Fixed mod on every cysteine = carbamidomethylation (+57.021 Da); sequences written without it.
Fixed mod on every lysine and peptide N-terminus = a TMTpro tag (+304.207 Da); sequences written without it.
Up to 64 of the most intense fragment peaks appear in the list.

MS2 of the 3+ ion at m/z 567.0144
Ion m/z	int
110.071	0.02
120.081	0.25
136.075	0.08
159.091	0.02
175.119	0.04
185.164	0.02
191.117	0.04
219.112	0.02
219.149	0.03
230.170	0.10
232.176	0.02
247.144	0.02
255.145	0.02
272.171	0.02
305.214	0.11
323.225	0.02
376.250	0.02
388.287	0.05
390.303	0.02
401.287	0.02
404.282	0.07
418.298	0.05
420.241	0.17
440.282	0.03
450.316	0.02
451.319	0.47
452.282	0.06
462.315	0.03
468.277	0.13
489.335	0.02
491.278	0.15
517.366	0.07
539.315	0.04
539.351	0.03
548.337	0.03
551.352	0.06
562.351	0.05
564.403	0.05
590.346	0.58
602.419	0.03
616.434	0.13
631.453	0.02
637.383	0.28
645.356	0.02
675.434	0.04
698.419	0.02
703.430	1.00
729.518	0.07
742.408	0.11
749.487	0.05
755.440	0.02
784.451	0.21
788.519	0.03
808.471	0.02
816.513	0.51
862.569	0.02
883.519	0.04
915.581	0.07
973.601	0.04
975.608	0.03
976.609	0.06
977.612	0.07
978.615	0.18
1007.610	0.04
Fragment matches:
451.319  y(1)
637.383  y(3)
784.451  y(4)
883.519  y(5)
420.241  b(1)
491.278  b(2)
590.346  b(3)
703.430  b(4)
816.513  b(5)
915.581  b(6)
548.337  y(2)-18
562.351  a(3)
675.434  a(4)
788.519  a(5)
191.117  int FA-28
219.112  int FA
219.149  int VF-28
247.144  int VF
120.081  immonium F
305.214  cleaved tag
Possible sequences: {"DAVLLVFAN(deam)K": 0.98}
Elemental formula: C67[13C]14H133N13[15N]4O21 | Bonds covered: 8 of 9 | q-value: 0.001 | Observed mass: 1698.021 Da | Stretches of unproven order: A8-N9

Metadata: Species: Mus musculus. Recorded for this sample: material: chondrocytes; extract: total protein (unenriched); fraction: 01. The sample was digested using trypsin. MS instrument: Orbitrap Fusion Lumos.